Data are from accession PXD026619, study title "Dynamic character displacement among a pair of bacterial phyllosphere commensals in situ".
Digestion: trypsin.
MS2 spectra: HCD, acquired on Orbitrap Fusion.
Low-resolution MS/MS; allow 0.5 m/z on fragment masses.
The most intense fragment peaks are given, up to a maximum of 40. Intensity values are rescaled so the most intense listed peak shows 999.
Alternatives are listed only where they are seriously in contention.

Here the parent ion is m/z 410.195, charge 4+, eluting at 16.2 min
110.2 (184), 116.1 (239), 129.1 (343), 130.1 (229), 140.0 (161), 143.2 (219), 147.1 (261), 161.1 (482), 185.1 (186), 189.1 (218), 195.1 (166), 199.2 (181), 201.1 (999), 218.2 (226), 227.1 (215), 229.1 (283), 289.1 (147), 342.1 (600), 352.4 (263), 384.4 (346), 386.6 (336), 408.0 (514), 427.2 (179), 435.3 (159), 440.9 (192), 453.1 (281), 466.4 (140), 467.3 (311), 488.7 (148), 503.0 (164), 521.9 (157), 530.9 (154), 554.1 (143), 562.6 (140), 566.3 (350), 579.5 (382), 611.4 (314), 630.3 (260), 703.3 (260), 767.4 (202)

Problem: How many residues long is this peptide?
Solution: 15 residues.

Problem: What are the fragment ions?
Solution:
147.1: y1
218.2: y2
289.1: y3
630.3: y6
767.4: y7
384.4: y7 2+
440.9: y8 2+
562.6: y10 2+
611.4: y11 2+
408.0: y11 3+
229.1: b2
129.1: y1-H2O
427.2: b8-H2O 2+
201.1: a2
110.2: immonium H

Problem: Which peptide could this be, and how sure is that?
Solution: VETSPEDIHGM(ox)HAAK
Certainty: very strong